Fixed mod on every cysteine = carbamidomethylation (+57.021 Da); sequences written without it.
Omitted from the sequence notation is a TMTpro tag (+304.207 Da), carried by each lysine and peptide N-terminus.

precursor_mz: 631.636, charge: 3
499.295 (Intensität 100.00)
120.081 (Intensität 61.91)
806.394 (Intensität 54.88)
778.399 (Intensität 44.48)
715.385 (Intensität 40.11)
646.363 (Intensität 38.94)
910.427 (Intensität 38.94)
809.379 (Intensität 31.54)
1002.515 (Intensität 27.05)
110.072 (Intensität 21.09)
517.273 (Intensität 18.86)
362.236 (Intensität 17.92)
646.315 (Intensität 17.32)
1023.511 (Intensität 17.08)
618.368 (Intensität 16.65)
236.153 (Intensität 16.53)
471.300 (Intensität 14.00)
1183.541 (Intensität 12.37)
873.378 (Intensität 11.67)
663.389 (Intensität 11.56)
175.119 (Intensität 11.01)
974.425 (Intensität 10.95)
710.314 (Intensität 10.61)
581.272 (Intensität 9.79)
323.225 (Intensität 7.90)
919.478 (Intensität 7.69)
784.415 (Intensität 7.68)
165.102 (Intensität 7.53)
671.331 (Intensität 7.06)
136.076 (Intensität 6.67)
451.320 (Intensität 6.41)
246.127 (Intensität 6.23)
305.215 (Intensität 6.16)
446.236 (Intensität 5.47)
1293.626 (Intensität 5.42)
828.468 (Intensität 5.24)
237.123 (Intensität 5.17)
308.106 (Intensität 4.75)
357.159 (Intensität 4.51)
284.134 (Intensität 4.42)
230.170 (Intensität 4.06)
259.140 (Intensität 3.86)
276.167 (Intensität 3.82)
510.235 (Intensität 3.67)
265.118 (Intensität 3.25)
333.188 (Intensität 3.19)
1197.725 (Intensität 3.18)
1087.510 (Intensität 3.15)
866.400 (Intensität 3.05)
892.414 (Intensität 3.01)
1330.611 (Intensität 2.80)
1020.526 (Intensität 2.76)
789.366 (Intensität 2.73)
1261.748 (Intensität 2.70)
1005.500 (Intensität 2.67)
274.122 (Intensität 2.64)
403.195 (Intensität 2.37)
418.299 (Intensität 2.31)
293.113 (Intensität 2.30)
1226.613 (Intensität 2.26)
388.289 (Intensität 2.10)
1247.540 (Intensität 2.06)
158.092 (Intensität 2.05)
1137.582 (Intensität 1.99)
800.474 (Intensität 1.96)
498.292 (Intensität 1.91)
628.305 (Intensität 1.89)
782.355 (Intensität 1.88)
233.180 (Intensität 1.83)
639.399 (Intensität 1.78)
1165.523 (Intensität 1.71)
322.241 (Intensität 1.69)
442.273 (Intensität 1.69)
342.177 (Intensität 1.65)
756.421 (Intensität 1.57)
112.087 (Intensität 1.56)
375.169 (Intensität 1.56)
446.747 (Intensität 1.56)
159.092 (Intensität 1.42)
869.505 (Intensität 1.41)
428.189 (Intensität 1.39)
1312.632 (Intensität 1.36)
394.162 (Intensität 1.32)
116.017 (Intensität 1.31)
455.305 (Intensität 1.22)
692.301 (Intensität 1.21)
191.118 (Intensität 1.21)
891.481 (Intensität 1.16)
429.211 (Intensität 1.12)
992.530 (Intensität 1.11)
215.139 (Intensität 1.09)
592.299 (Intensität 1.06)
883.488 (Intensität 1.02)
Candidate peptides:
1. GHFCLTYEASM(+15.99)TR: firm, 99%
Modifications: oxidation on M11
Calculated monoisotopic mass: 1891.8881 Da
Intensity explained: 79%
Bonds covered: 11 of 12
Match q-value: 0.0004
Protein's organism: Python bivittatus
Measured neutral mass: 1891.886 Da
Order not fixed by the main ion series: S10-M11
Assignments:
m/z 499.295: b2
m/z 120.081: imm(F)
m/z 806.394: b4
m/z 778.399: a4
m/z 646.363: b3
m/z 910.427: y8-64
m/z 809.379: b11^2
m/z 1002.515: b6-18
m/z 110.072: imm(H)
m/z 517.273: y5-64
m/z 362.236: b1
m/z 646.315: y6-64
m/z 1023.511: y9-64
m/z 618.368: a3
m/z 471.300: a2
m/z 1183.541: y10-64
m/z 873.378: y7
m/z 175.119: y1
m/z 974.425: y8
m/z 710.314: y6
m/z 581.272: y5
m/z 919.478: b5
m/z 136.076: imm(Y)
m/z 246.127: int(CL-28)
m/z 305.215: tag ion
m/z 446.236: y4-64
m/z 237.123: int(TY-28)
m/z 308.106: int(FC)
m/z 357.159: int(CLT-18)
m/z 259.140: y2-17
m/z 276.167: y2
m/z 510.235: y4
m/z 265.118: int(TY)
m/z 1087.510: y9
m/z 1330.611: y11-64
m/z 1020.526: b6
m/z 274.122: int(CL)
m/z 293.113: int(YE)
m/z 1247.540: y10
m/z 158.092: y1-17
m/z 112.087: imm(R-17)
m/z 375.169: int(CLT)
m/z 428.189: y7-18^2
m/z 1312.632: b8
m/z 394.162: int(TYE)
m/z 692.301: y6-18
m/z 891.481: a5
m/z 992.530: a6
m/z 215.139: int(LT)
m/z 592.299: b7^2

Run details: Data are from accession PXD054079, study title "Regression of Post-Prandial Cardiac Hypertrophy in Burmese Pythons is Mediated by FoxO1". Sampled organism(s): Python bivittatus. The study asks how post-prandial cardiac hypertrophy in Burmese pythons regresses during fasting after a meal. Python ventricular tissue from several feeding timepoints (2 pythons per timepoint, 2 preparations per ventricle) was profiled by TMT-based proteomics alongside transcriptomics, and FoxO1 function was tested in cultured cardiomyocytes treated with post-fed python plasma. Recorded for this sample: material: heart ventricle tissue; mixed: pooled feeding timepoints (TMT multiplex). For digestion, trypsin was used. Acquisition was done on Q Exactive HF-X. Fragment peaks have been charge-reduced to 1+ wherever their charge could be determined.